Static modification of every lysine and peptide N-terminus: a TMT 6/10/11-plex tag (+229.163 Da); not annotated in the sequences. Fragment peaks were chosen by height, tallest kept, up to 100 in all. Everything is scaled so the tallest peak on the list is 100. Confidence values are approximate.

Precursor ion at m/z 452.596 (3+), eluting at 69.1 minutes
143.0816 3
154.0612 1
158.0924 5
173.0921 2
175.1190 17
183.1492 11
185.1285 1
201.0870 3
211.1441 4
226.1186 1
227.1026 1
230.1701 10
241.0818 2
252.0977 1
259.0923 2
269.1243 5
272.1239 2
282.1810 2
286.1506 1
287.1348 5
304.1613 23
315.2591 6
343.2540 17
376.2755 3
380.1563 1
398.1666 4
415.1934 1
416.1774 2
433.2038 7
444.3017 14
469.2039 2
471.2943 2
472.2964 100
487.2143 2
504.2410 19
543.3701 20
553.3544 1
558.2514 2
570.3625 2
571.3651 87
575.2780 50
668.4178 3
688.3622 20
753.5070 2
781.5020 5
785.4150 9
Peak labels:
175.1190 y1
304.1613 y2
433.2038 y3
504.2410 y4
575.2780 y5
688.3622 y6
785.4150 y7
343.2540 b1
472.2964 b2
571.3651 b3
668.4178 b4
781.5020 b5
158.0924 y1-NH3
286.1506 y2-H2O
287.1348 y2-NH3
415.1934 y3-H2O
416.1774 y3-NH3
487.2143 y4-NH3
558.2514 y5-NH3
553.3544 b3-H2O
315.2591 a1
444.3017 a2
543.3701 a3
753.5070 a5
143.0816 int(AA)
173.0921 int(AE-CO)
183.1492 int(PL-CO)
185.1285 int(LA)
201.0870 int(AE)
211.1441 int(PL)
241.0818 int(EE-H2O)
259.0923 int(EE)
272.1239 int(AAE)
282.1810 int(PLA)
230.1701 whole tag
Peptide candidates:
- LEVPLAAEER	99%
Explained intensity: 95%

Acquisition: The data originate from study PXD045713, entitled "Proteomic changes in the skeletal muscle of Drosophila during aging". This sample is of Drosophila melanogaster origin. Sample conditions: run type: fraction series; strain: w1118; material: thorax (skeletal muscle), male; mixed conditions: age 1 week and 8 weeks; fraction: 13. Digestion enzyme: trypsin. Spectra were acquired by HCD fragmentation; the instrument was Orbitrap Fusion.